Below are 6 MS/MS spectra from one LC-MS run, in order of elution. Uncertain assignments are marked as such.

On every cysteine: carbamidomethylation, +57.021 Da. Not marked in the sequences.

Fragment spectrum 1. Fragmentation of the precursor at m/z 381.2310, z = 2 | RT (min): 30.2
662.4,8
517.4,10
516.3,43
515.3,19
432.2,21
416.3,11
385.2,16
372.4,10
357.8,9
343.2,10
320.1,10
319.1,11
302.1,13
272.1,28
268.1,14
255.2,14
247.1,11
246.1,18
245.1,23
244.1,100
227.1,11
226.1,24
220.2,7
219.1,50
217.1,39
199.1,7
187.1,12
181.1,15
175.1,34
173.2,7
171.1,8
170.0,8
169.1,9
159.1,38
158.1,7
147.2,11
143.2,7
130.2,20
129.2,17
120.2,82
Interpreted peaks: y1 = 147.2 | y2 = 244.1 | y3 = 343.2 | y5 = 515.3 | y6 = 662.4 | y1-H2O = 129.2 | y1-NH3 = 130.2 | y2-H2O = 226.1 | a2 = 219.1 | p-H2O^2+ = 372.4 | imm(F) = 120.2
First choice: VFATVPK (85%)
Modified residues: none | Monoisotopic mass: 760.4483 Da | Bonds covered: 5 of 6

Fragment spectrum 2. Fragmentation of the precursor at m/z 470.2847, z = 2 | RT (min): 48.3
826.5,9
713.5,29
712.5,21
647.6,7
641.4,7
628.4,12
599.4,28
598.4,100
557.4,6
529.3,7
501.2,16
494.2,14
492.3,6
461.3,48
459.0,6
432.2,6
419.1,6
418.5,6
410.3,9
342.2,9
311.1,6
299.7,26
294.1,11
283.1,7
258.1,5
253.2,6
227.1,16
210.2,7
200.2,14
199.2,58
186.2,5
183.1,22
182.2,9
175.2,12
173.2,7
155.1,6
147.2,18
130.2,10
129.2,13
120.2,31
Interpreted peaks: no ion series assigned
First choice: no reliable match

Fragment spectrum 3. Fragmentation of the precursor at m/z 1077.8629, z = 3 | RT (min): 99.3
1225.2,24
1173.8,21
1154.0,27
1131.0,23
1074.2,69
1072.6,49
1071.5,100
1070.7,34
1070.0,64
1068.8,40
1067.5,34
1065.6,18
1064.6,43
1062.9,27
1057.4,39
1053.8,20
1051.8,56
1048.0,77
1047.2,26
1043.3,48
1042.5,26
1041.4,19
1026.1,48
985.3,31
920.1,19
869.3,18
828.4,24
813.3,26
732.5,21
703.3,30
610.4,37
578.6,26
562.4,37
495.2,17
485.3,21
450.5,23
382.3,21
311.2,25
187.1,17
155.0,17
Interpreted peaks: y6 = 562.4 | y8 = 732.5 | b7 = 610.4 | b10 = 869.3 | b12 = 1057.4 | y13 or y24-NH3^2+ = 1173.8
First choice: LLGAVGVSGDTSDNDEICALAGIEAAGLKGETGA (60%)

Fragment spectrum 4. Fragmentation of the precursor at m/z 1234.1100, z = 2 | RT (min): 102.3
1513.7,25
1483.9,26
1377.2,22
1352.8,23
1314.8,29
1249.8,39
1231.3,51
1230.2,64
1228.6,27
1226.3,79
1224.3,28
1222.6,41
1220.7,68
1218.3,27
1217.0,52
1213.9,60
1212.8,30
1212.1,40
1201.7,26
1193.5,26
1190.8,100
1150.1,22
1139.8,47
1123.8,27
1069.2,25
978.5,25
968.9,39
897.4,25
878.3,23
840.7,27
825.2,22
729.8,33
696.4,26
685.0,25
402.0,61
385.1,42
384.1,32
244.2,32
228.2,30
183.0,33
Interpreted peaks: no ion series assigned
First choice: none found

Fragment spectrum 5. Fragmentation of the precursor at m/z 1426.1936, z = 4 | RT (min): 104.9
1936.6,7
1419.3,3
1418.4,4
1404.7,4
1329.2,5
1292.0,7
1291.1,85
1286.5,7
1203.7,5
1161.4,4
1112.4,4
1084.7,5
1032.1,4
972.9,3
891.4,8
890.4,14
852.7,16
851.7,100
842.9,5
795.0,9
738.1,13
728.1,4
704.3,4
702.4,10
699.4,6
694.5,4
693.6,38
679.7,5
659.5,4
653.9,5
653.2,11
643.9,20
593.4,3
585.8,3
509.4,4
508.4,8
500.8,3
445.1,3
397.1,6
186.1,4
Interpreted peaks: no ion series assigned
First choice: no reliable match

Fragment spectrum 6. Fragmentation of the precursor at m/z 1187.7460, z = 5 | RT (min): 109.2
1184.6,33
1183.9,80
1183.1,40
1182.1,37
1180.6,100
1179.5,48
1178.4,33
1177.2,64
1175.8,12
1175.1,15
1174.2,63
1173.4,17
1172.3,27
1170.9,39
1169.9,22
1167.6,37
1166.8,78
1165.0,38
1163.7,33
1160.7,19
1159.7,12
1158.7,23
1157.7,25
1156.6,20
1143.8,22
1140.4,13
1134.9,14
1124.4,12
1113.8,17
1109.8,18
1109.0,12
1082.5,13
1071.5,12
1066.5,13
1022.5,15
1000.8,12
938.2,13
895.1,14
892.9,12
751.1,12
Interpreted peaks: no ion series assigned
First choice: not identified

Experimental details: Sample source (organism): Methylorubrum extorquens PA1. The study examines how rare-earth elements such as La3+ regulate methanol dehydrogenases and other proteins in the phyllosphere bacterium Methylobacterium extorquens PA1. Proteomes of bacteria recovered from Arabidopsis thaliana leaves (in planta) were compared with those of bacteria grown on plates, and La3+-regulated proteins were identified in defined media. Experimental condition: strain: PA1; material: bacterial cells; setting: in planta (Arabidopsis thaliana phyllosphere). The sample was digested using trypsin. The instrument was Orbitrap Fusion, and the fragmentation method was HCD. Expect fragment mass errors of up to 0.5 m/z.